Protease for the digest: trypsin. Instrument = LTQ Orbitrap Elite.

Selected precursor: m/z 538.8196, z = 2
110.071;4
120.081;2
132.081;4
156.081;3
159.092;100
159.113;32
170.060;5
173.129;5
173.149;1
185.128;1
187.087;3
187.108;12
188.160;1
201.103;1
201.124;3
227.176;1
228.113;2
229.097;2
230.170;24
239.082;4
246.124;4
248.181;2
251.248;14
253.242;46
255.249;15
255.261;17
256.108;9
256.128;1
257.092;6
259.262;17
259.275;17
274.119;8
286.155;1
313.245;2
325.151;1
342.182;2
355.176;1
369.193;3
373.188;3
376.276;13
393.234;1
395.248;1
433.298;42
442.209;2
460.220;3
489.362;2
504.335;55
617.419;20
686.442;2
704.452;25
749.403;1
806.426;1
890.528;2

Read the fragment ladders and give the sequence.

Precursor at m/z 538.8196 and 2+, hence neutral mass 1075.625 Da.

y series, C-terminal residue first, counted from water plus a proton (19.018):
y1 376.276: +357.258 = K(+229.16)
y2 433.298: +57.022 = G
y3 504.335: +71.037 = A
y4 617.419: +113.084 = L/I
y5 704.452: +87.033 = S
y6 890.528: +186.076 = W
Intact peptide (MH+) less the final y ion: 186.10 = tentatively S + V, order unknown

b series, read from the N-terminus, starting from a proton (1.007):
b2 187.108: +186.101 = tentatively S + V, order unknown
b3 373.188: +186.080 = W
b4 460.220: +87.032 = S

The steps fix {186.101}WSLAGK[TMT6plex], where a mass stands for residues that they leave open. Each L may be isoleucine.

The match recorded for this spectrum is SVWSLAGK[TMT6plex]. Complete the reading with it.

SV accounts for the 186.101 gap (calc. 186.100).
Total: 1075.623 Da calculated, 1075.625 Da from the precursor.

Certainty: 99%
Identified fragments: imm. W (159.092), a2 (159.113), int SL-CO (173.129), int LA (185.128), b2 (187.108), int SL (201.124), tag ion (230.170), int WS-CO (246.124), int WS-H2O (256.108), int WS (274.119), int VW (286.155), b3-H2O (355.176), b3 (373.188), y1 (376.276), y2 (433.298), b4-H2O (442.209), b4 (460.220), y3 (504.335), y4 (617.419), y5-H2O (686.442), y5 (704.452), y6 (890.528)